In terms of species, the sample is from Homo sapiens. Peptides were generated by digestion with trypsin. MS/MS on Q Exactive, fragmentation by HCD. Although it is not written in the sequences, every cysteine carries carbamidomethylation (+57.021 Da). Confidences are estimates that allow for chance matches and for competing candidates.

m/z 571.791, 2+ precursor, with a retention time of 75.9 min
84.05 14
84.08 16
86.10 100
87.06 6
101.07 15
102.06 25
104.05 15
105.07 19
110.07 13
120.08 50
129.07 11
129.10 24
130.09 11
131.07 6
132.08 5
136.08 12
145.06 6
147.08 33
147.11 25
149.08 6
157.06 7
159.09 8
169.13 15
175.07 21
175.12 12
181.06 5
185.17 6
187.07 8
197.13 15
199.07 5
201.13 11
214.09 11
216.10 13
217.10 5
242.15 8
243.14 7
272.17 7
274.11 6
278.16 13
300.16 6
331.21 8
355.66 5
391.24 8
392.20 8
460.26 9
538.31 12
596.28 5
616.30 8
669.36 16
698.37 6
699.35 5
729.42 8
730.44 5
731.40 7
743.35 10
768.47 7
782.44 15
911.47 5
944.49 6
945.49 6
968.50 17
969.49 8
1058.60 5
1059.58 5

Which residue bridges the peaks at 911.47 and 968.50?
Spacing 57.03 -> glycine (G), residue mass 57.02.

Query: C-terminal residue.
K = lysine.

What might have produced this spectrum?
SSGELMFLMK (confidence 99%)

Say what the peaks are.
84.05 [Imm-E-H2O] | 84.08 [Imm-K-NH3] | 86.10 [Imm-L/I] | 102.06 [Imm-E] | 104.05 [Imm-M] | 120.08 [Imm-F] | 129.10 [y1-H2O] | 130.09 [y1-NH3] | 145.06 [int(SG)] | 147.08 [a2] | 147.11 [y1] | 157.06 [b2-H2O] | 175.07 [b2] | 187.07 [int(GE)] | 214.09 [b3-H2O] | 243.14 [int(EL)] | 278.16 [y2] | 300.16 [int(GEL)] | 391.24 [y3] | 392.20 [int(LMF)] | 538.31 [y4] | 669.36 [y5] | 782.44 [y6] | 911.47 [y7] | 968.50 [y8]

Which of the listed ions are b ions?
b2.

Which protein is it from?
Chromobox protein homolog 1 (CBX1, P83916), residues 128 to 137 (other genes whose proteins hold it: 1).

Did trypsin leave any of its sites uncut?
None present.